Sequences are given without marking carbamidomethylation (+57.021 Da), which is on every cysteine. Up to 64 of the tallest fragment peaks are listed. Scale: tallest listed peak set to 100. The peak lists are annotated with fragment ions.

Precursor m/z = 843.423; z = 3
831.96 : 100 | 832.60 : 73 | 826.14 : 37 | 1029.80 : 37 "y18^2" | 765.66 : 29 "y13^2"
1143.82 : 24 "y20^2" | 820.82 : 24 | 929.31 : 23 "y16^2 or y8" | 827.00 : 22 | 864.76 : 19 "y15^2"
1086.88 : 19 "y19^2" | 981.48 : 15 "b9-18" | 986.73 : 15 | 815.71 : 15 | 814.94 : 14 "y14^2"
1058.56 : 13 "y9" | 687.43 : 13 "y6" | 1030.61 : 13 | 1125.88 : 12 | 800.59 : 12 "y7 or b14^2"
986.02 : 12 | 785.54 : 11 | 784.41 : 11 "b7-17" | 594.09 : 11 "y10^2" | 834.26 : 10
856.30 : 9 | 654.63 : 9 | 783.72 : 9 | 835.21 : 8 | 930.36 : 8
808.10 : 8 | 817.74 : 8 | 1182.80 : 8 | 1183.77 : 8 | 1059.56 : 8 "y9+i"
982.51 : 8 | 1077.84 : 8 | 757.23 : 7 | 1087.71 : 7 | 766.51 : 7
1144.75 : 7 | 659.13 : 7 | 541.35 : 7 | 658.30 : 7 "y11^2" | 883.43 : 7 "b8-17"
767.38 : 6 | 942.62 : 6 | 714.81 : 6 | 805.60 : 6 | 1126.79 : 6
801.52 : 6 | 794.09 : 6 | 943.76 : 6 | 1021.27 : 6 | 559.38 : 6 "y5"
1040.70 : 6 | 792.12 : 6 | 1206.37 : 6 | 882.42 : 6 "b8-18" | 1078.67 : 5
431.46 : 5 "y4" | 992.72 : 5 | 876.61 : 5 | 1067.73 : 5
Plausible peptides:
1. QNNNSNEVVTLEKEEIQQAVNK: high, 99%
Mods: none; Formula: C104H174N32O41; Theoretical neutral mass: 2527.2514 Da; Matched intensity: 33%; Bond coverage: 12 of 21

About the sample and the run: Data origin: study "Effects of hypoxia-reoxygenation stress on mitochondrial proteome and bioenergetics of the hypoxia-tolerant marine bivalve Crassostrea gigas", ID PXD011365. Source species: Magallana gigas. The sample: material: gill mitochondria; extract: phosphoprotein-enriched mitochondrial proteins. The peptides result from digestion with trypsin. Fragment m/z values are accurate only to about 0.5.